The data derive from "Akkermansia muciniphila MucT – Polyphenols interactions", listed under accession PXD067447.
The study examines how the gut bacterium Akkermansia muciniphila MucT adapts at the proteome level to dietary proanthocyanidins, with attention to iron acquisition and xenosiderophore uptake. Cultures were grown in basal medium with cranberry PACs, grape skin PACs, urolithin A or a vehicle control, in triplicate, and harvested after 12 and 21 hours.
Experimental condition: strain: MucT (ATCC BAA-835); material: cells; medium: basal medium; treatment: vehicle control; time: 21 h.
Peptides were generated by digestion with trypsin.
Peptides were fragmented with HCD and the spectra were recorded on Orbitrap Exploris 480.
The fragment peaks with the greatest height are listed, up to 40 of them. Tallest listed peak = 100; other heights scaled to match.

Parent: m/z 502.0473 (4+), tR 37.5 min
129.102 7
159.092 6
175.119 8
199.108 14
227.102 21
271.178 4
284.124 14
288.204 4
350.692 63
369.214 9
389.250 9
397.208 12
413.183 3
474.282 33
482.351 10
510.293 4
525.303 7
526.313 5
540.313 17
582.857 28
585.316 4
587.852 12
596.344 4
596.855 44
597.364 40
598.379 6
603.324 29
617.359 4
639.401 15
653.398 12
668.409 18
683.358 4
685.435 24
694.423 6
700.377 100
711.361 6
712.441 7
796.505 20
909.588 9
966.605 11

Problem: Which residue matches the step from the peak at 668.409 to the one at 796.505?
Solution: The spacing of 128.096 matches lysine (K), whose residue mass is 128.095.

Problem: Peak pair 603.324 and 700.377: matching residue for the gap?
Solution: The two peaks differ by 97.053; this matches proline (P), residue mass 97.053.

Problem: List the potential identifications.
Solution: RVLIDAKPEGLLPEWLR
ID confidence: 99%
Other possibilities: n/a

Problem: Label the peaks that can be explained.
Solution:
700.377	y5
350.692	y5²⁺
596.855	b11²⁺
474.282	y3
603.324	y4
227.102	int(PE)
796.505	b7
668.409	b6
540.313	b10²⁺
199.108	int(PE-CO)
284.124	int(PEG)
587.852	b11-H2O²⁺
397.208	int(PEGL)
653.398	b12²⁺
175.119	y1
159.092	imm(W)
288.204	y2
585.316	y4-H2O
271.178	y2-NH3
510.293	int(PEGLL)
413.183	int(PEW)

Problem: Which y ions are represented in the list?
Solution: y1, y2, y3, y4 and y5.

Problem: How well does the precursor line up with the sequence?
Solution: Error +4.0 ppm vs. calculated m/z 502.0453.

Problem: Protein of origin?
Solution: Chaperone protein HtpG (htpG, B2UP42), residues 290 to 306.

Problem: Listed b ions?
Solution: b6, b7, b10, b11 and b12.